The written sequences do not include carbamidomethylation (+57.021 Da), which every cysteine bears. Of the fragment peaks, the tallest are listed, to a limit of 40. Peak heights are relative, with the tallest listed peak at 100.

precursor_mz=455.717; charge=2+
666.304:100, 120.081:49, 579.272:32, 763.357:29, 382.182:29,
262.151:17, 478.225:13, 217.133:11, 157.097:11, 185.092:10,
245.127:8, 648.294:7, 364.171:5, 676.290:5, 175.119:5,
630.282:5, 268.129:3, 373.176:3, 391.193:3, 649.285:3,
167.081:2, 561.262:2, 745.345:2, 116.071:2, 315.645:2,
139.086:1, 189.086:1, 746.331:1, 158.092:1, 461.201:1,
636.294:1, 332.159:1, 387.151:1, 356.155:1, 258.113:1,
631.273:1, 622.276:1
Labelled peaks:
175.119: y(1) +R
262.151: y(2) +S
391.193: y(3) +E
478.225: y(4) +S
579.272: y(5) +T
666.304: y(6) +S
763.357: y(7) +P
382.182: y(7)²⁺
245.127: b(2) +FP
332.159: b(3) +S
649.285: b(6) +TSE
158.092: y(1)-NH3
461.201: y(4)-NH3
561.262: y(5)-H2O
648.294: y(6)-H2O
745.345: y(7)-H2O
746.331: y(7)-NH3
631.273: b(6)-H2O
217.133: a(2)
157.097: internal-PS-CO
167.081: internal-PS-H2O
185.092: internal-PS
189.086: internal-ST
120.081: imm F
Best match: FPSTSESR (confidence 99%)
Mods: none; Formula: C38H59N11O15; Bond coverage: 7 of 7; From protein: Butyrophilin subfamily 1 member A1 (BTN1A1, Q13410); Residues: 185-192; Neutral mass: 909.419 Da; Order not fixed by the main ion series: none

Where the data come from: The sample was taken from Homo sapiens. Proteins were cut into peptides with trypsin. Ions fragmented via HCD.